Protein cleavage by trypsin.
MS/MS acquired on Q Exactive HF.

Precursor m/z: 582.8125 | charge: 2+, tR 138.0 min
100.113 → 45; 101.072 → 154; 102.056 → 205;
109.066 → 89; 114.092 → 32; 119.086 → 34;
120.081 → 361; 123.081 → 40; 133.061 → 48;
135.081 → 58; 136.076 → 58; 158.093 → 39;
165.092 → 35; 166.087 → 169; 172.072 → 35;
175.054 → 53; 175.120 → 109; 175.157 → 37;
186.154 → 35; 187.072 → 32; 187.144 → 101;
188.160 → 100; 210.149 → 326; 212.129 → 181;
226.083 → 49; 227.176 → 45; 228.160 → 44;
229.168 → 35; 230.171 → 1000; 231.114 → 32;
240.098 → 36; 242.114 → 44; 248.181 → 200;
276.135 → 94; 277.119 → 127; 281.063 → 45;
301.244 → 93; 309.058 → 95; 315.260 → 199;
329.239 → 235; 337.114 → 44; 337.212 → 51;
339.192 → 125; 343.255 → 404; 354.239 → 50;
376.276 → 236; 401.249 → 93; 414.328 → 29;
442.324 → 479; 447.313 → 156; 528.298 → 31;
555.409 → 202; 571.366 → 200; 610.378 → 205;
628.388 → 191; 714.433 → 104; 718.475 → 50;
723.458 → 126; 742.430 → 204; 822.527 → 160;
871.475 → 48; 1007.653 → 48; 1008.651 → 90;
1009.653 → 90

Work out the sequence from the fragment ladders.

The precursor at m/z 582.8125, charge 2+, has a neutral mass of 1163.610 Da.

b ladder as read from the N-terminus, with a proton (1.007) as the base:
b1 329.239: +328.232 = V with the terminal +229.16
b2 442.324: +113.085 = L/I
b3 571.366: +129.042 = E
b4 628.388: +57.022 = G
b5 742.430: +114.042 = N
b6 871.475: +129.045 = E
What is left from the last b ion to MH+ less water: 275.13 = maybe F + Q; order not shown

The steps fix (tmt)-VLEGNE[gap 275.13], where a mass stands for residues that they leave open. I and L are not distinguished.

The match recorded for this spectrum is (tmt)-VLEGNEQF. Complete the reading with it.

275.13 = QF (calculated 275.127)
Whole peptide: calculated 1163.603 Da, measured 1163.610.

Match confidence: 99%
Annotated peaks: immonium Q at 101.072 | immonium E at 102.056 | immonium F at 120.081 | y_1 at 166.087 | intact tag at 230.171 | y_2-H2O at 276.135 | y_2-NH3 at 277.119 | a_1 at 301.244 | b_1 at 329.239 | a_2 at 414.328 | b_2 at 442.324 | b_3 at 571.366 | b_4-H2O at 610.378 | b_4 at 628.388 | a_5 at 714.433 | b_5 at 742.430 | b_6 at 871.475